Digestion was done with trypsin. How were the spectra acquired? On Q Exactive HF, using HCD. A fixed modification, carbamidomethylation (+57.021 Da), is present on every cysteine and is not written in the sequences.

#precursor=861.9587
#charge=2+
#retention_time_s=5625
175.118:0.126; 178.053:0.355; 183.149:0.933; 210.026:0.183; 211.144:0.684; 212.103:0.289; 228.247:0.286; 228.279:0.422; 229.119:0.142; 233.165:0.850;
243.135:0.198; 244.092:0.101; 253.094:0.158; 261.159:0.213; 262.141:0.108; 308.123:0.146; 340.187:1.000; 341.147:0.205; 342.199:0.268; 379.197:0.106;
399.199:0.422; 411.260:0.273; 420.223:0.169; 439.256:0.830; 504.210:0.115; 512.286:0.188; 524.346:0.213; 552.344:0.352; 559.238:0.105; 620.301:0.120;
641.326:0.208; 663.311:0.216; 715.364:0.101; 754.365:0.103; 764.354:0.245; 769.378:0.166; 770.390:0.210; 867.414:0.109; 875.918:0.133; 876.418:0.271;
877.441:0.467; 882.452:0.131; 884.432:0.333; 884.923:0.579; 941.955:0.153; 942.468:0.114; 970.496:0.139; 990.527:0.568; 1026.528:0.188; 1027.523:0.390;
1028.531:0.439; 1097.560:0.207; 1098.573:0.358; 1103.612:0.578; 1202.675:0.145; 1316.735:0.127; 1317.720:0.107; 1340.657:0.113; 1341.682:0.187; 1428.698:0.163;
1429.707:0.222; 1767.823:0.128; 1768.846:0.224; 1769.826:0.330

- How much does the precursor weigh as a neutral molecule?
  The value is 1721.903 Da, the product of (m/z − 1.00728) and 2.

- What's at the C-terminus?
  Arginine [R].

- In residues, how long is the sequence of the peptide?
  The peptide has 17 residues.

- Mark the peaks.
  y1 +R 175.12
y4 +ASS 420.22
y7 +GAD 663.31
y8 +T 764.35
y9 +I 877.44
y10 +I 990.53
y11 +L 1103.61
y12 +V 1202.68
y13 +N 1316.74
b3 +SYG 308.12
b6 +VNV 620.30
b5-NH3 504.21
b7-H2O 715.36

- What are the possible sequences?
  SYGVNVLIITGADASSR
How sure: very high, 99%

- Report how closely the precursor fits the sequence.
  Using the theoretical m/z of 861.9547, one obtains an error of +4.7 ppm.

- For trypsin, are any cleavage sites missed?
  No site was missed.

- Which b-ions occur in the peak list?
  b3 and b6.